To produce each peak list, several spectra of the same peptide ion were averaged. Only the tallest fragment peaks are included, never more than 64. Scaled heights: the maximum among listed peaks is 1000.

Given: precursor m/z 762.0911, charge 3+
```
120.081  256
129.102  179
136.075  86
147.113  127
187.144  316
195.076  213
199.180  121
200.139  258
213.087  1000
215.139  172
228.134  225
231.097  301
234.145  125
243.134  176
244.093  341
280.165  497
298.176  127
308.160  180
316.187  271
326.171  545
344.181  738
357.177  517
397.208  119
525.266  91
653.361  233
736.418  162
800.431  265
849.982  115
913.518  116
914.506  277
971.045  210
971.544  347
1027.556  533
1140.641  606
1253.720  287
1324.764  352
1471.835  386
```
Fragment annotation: y1 +K (147.11) | y2 +S (234.15) | y3 +Y (397.21) | y4 +Q (525.27) | y5 +K (653.36) | y6 +F (800.43) | y7 +L (913.52) | y8 +N (1027.56) | y9 +I (1140.64) | y10 +I (1253.72) | y11 +A (1324.76) | y12 +F (1471.84) | y12^2+ (736.42) | y14^2+ +NI (849.98) | y15^2+ +E (914.51) | y16^2+ +L (971.05) | b2 +(ac)-ST (231.10) | b3 +L (344.18) | y1-H2O (129.10) | b2-H2O (213.09) | b3-H2O (326.17) | a3 (316.19) | internal TL-CO (187.14) | internal NI-CO (200.14) | internal TL (215.14) | internal NI (228.13) | internal LE (243.13) | internal EN (244.09) | internal LEN (357.18) | imm F (120.08) | imm Y (136.08) | y16^2+ isotope (971.54)
Proposed peptide: (ac)-STLLENIFAIINLFKQYSK
Chance of being right: 0.99
Elemental formula: C108H170N24O30
Calculated mass: 2283.2515 Da
Share of listed intensity explained: 90%
Backbone bonds with an ion: 16 of 18
Stretches of unproven order: S1-T2, N6-I7

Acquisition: In terms of species, the sample is from Homo sapiens. The method of fragmentation was HCD.